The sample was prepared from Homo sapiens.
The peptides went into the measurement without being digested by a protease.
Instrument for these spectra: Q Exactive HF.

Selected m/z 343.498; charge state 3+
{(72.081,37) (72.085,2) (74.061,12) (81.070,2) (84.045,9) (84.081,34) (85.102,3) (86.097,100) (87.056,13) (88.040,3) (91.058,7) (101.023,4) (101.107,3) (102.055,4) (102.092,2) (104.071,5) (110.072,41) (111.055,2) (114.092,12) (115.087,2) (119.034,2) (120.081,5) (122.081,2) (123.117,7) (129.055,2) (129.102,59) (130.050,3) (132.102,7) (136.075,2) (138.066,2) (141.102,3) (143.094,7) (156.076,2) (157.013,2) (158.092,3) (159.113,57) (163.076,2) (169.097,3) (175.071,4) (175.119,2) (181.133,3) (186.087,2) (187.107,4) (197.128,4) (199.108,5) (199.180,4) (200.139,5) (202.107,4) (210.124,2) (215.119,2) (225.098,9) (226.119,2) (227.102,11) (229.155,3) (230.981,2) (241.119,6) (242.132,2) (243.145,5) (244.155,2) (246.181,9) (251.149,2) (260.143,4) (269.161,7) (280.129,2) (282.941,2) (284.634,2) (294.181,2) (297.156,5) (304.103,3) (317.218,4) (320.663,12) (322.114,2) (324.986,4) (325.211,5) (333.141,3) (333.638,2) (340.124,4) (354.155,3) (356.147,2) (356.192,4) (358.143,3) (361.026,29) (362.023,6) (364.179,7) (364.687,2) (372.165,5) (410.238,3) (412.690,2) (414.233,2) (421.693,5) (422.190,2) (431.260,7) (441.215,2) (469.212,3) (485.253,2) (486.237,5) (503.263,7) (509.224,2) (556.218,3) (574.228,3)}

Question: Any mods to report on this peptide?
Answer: No, there is none to report.

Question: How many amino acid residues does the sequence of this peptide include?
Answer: 9 amino acid residues.

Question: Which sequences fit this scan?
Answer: SVDSHFSHL, confident, 99%

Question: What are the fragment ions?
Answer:
- imm V, 72.081
- imm L/I, 86.097
- imm D, 88.040
- imm H, 110.072
- y1-H2O, 114.092
- imm F, 120.081
- y1, 132.102
- a2, 159.113
- b2-H2O, 169.097
- b2, 187.107
- SH internal, 225.098
- y2-H2O, 251.149
- y2, 269.161
- y5 2+, 320.663
- DSH-H2O internal, 322.114
- DSH internal, 340.124
- SHF-H2O internal, 354.155
- y3, 356.192
- y6 2+, 364.179
- SHF internal, 372.165
- y7-H2O 2+, 412.690
- y7 2+, 421.693
- y4-H2O, 485.253
- y4, 503.263
- HFSH internal, 509.224

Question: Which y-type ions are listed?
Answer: y1, y2, y3, y4, y5, y6 and y7.

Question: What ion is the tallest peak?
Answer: m/z 86.097 is assigned as imm L/I, that is, the immonium ion of leucine or isoleucine.

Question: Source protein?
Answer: Thioredoxin-dependent peroxide reductase, mitochondrial (PRDX3, P30048), residues 133 to 141.

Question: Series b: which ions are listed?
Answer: b2.